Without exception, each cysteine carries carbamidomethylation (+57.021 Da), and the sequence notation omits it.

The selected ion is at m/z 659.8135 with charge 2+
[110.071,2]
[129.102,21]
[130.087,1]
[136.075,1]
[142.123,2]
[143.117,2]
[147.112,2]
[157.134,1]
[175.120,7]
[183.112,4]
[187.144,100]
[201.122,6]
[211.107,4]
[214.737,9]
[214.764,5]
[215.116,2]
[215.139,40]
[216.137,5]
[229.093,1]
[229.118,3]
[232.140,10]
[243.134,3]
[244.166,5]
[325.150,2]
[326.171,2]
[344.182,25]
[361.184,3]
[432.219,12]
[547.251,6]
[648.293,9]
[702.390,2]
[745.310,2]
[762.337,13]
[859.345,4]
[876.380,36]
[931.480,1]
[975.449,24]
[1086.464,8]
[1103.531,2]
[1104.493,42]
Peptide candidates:
* TIEVNNTDAEGR [confident, 99%]
PTMs: none | Elemental formula: C52H87N17O23 | Share of listed intensity explained: 81% | Order not shown by the fragments: T1-I2
Annotation:
[110.071,2] [unknown]
[129.102,21] [unknown]
[130.087,1] [unknown]
[136.075,1] [unknown]
[142.123,2] [unknown]
[143.117,2] [unknown]
[147.112,2] [unknown]
[157.134,1] [unknown]
[175.120,7] [y1]
[183.112,4] [unknown]
[187.144,100] [a2]
[201.122,6] [int. EV-CO]
[211.107,4] [int. EV-H2O]
[214.737,9] [unknown]
[214.764,5] [unknown]
[215.116,2] [y2-NH3]
[215.139,40] [b2]
[216.137,5] [unknown]
[229.093,1] [int. NN]
[229.118,3] [int. EV]
[232.140,10] [y2]
[243.134,3] [int. IE]
[244.166,5] [unknown]
[325.150,2] [unknown]
[326.171,2] [b3-H2O]
[344.182,25] [b3]
[361.184,3] [y3]
[432.219,12] [y4]
[547.251,6] [y5]
[648.293,9] [y6]
[702.390,2] [unknown]
[745.310,2] [y7-NH3]
[762.337,13] [y7]
[859.345,4] [unknown]
[876.380,36] [y8]
[931.480,1] [unknown]
[975.449,24] [y9]
[1086.464,8] [unknown]
[1103.531,2] [unknown]
[1104.493,42] [y10]

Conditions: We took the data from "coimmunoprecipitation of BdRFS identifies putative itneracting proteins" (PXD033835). Organism(s): Brachypodium distachyon. The sample: material: leaf; health: healthy; extract: co-immunoprecipitation eluate, in-gel trypsin digest. enzyme=trypsin. What were the spectra measured on? Q Exactive HF. The peak lists were processed by MaxQuant, which moves fragments of known charge to their 1+ m/z.